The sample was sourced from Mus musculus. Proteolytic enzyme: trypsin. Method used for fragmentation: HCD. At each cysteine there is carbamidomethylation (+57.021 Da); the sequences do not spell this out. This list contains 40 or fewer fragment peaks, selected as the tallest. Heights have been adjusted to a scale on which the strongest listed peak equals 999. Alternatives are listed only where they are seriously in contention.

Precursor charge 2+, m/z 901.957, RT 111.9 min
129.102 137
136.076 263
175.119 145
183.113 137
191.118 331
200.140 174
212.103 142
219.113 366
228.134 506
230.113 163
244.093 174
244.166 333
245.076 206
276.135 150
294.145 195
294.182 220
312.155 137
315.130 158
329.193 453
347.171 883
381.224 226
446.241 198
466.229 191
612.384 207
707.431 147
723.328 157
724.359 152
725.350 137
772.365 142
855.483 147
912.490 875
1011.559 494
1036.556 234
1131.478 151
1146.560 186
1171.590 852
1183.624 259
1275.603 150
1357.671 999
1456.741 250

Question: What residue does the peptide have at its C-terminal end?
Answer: R = arginine.

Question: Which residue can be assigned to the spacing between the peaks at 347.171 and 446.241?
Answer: It works out to 99.070, which fits valine (V) (residue mass 99.068).

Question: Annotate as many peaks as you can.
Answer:
* 1357.671 = y12
* 347.171 = b3
* 912.490 = y9
* 1171.590 = y11
* 228.134 = int(QV)
* 1011.559 = y10
* 329.193 = y3
* 219.113 = b2
* 191.118 = a2
* 1456.741 = y13
* 612.384 = y6
* 446.241 = b4
* 200.140 = int(QV-CO)
* 244.093 = int(NE)
* 315.130 = int(NEA)
* 276.135 = int(FQ)
* 175.119 = y1

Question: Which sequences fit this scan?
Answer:
1. AFQVWCVGNEALVGPR	99%